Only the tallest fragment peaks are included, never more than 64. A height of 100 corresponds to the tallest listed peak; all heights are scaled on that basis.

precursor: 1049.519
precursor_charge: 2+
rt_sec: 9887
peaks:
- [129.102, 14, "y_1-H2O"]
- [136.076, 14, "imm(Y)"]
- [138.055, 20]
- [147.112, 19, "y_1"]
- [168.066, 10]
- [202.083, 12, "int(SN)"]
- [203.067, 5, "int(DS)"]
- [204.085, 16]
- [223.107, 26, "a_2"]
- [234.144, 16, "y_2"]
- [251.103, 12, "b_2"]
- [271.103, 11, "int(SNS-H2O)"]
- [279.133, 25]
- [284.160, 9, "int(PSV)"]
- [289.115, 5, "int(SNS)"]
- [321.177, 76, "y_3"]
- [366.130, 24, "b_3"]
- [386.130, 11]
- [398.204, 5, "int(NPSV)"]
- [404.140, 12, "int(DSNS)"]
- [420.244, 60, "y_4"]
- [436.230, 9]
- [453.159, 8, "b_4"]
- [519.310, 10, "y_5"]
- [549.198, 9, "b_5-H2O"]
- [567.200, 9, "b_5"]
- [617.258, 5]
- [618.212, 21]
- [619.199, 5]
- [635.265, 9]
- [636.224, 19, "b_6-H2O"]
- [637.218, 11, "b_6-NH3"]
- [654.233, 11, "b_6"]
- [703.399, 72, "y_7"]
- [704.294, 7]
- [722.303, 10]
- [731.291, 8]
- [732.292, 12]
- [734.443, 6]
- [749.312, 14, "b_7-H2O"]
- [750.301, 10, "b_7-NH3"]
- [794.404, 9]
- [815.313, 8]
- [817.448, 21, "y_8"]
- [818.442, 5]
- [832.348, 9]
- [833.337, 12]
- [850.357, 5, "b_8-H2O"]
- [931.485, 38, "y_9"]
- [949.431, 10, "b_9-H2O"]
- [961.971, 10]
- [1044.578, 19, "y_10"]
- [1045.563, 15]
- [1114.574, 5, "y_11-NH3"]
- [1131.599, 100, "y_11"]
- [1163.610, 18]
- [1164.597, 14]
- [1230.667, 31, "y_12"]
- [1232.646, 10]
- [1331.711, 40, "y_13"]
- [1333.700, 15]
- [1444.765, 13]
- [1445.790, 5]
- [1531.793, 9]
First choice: SYDSNSLTVSLNNPSVVSSK
How sure: confident
Mods: none | Monoisotopic mass: 2097.0226 Da | Explained intensity: 70% | Backbone bonds with an ion: 17 of 19 | Organism: Homo sapiens

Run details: The analysed material came from Homo sapiens. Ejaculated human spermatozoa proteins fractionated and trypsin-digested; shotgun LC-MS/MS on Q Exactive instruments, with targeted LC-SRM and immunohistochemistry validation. Sample details: material: ejaculated spermatozoa. Digestion was done with trypsin. Fragmented using HCD.